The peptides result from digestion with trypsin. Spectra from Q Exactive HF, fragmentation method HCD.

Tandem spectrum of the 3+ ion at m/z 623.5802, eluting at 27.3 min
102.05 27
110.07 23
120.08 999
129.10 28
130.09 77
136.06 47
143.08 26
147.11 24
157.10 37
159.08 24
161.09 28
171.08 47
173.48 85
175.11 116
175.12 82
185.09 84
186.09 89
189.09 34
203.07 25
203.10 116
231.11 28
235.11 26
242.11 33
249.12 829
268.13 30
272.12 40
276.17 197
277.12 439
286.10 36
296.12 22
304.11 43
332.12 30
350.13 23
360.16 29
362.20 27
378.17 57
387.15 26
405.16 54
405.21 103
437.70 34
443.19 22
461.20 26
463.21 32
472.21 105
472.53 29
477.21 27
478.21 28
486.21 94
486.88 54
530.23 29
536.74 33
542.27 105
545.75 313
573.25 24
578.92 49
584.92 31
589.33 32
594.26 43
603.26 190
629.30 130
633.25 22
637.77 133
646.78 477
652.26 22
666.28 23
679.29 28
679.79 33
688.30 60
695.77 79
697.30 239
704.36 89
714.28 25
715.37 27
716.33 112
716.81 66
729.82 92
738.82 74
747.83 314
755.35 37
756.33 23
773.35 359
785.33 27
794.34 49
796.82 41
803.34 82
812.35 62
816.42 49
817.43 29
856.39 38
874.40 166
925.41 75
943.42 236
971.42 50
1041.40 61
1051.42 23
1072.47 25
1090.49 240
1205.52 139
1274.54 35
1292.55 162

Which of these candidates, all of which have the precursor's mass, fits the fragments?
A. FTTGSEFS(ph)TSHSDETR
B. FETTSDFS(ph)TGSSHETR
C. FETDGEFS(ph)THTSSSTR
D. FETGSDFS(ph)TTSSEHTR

Candidate B, FETTSDFS(ph)TGSSHETR. The b and y ions that match come to 4 for A, 14 for B, 5 for C and 8 for D.

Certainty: very high
Peak annotations:
102.05  immonium E
110.07  immonium H
120.08  immonium F
159.08  internal TG
161.09  internal TS-CO
171.08  internal TS-H2O
175.11  internal TT-CO
175.12  y1
185.09  internal TT-H2O
189.09  internal TS
203.07  internal SD
203.10  internal TT
249.12  a2
276.17  y2
277.12  b2
286.10  internal TSD-H2O
304.11  internal TSD
332.12  internal SDF-H2O
350.13  internal SDF
360.16  b3-H2O
378.17  b3
405.16  internal TTSD
405.21  y3
437.70  y8(2+)
461.20  b4-H2O
472.21  y9-H3PO4(2+)
542.27  y4
545.75  y10-H3PO4(2+)
603.26  y11-H3PO4(2+)
629.30  y5
646.78  y12-H3PO4(2+)
695.77  y12(2+)
697.30  y13-H3PO4(2+)
716.33  y6
747.83  y14-H3PO4(2+)
755.35  y7-H2O
756.33  y7-NH3
773.35  y7
796.82  y14(2+)
812.35  y15-H3PO4(2+)
856.39  y8-H2O
874.40  y8
943.42  y9-H3PO4
1041.40  y9
1090.49  y10-H3PO4
1205.52  y11-H3PO4
1292.55  y12-H3PO4